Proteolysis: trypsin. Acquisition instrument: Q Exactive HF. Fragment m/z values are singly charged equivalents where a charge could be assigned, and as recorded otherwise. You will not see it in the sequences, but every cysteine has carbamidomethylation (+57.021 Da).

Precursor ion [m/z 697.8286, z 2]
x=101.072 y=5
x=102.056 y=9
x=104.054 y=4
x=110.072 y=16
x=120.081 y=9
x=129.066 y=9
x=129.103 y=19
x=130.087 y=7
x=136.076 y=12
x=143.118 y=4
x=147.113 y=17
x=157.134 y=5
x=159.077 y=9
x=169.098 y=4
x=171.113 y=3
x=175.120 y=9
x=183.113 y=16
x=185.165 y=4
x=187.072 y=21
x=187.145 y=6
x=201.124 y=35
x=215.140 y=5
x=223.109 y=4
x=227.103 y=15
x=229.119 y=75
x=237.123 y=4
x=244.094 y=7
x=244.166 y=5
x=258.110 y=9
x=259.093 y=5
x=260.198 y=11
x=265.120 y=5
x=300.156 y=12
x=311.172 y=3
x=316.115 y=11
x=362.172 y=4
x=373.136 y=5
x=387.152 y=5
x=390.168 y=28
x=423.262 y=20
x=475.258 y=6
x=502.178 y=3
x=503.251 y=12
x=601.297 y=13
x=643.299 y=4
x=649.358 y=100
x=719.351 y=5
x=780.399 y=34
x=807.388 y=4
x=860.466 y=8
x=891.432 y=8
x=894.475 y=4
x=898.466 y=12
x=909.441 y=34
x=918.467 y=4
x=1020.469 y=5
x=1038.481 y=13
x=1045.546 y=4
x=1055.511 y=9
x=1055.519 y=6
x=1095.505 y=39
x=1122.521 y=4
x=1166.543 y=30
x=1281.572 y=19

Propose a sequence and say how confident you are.
LDAGEEMPEYLK (very strong, 99%)

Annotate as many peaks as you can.
147.113: y1; 260.198: y2; 423.262: y3; 649.358: y5; 780.399: y6; 909.441: y7; 1038.481: y8; 1095.505: y9; 1166.543: y10; 1281.572: y11; 229.119: b2; 300.156: b3; 129.103: y1-H2O; 130.087: y1-NH3; 891.432: y7-H2O; 1020.469: y8-H2O; 201.124: a2; 101.072: internal AG-CO; 129.066: internal AG; 159.077: internal DA-CO; 187.072: internal DA; 227.103: internal PE; 244.094: internal DAG; 258.110: internal AGE; 259.093: internal EE; 316.115: internal GEE; 373.136: internal DAGE; 387.152: internal AGEE; 390.168: internal PEY; 503.251: internal PEYL; 102.056: immonium E; 104.054: immonium M; 136.076: immonium Y

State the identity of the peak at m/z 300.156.
Peak m/z 300.156 -> b3: the first 3 residues (LDA), charge 1+.

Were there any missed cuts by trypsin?
None were missed.

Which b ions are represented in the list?
b2 and b3.